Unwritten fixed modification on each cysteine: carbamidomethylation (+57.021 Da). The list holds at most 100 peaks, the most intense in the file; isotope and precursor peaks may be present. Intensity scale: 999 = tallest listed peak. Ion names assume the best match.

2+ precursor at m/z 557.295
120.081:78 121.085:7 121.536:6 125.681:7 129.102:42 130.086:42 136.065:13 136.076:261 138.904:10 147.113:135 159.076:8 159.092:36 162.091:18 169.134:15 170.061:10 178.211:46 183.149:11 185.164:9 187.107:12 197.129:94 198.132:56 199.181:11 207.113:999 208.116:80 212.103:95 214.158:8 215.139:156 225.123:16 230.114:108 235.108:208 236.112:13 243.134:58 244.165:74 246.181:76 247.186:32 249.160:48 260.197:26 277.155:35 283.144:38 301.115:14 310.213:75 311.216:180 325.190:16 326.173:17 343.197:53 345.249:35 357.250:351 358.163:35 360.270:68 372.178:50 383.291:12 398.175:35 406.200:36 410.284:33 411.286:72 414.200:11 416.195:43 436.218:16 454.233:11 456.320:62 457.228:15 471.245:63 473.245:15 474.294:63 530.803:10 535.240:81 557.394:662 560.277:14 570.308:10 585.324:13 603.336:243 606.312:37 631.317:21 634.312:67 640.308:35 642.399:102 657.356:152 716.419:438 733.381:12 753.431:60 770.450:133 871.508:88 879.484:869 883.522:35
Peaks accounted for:
m/z 207.11: a2
m/z 879.48: y7
m/z 716.42: y6
m/z 136.08: imm Y
m/z 603.34: y5
m/z 235.11: b2
m/z 215.14: internal LE-28
m/z 147.11: y1
m/z 535.24: internal YLEE
m/z 208.12: a2 M+1
m/z 120.08: imm F
m/z 246.18: y2
m/z 471.25: internal LEEV
m/z 474.29: y4
m/z 243.13: internal LE
m/z 372.18: internal LEE
m/z 249.16: internal YL-28
m/z 129.10: y1-18
m/z 130.09: y1-17
m/z 406.20: internal YLE
m/z 398.18: b3
m/z 277.16: internal YL
m/z 345.25: y3
m/z 358.16: internal EEV
m/z 247.19: y2 M+1
m/z 225.12: internal LE-18
m/z 457.23: internal EEVV
m/z 236.11: b2 M+1
m/z 585.32: y5-18
m/z 121.09: imm F M+1
Sequences that fit: {"SFYLEEVVK": "99%"}
Bonds covered: 7 of 8
Neutral mass: 1112.575 Da
Stretches of unproven order: S1-F2

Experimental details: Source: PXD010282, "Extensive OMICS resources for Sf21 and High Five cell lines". The study's record names Spodoptera frugiperda and Trichoplusia ni. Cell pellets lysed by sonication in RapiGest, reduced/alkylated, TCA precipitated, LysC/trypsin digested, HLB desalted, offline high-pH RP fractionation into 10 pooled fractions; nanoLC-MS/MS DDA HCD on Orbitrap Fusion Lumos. Sample conditions: strain: High Five; material: cells; extract: tryptic peptides, high pH reversed-phase prefractionated; method: MaxQuant Andromeda peak list, HCD FTMS. The proteins had been digested by trypsin. Fragment peaks have been charge-reduced to 1+ wherever their charge could be determined.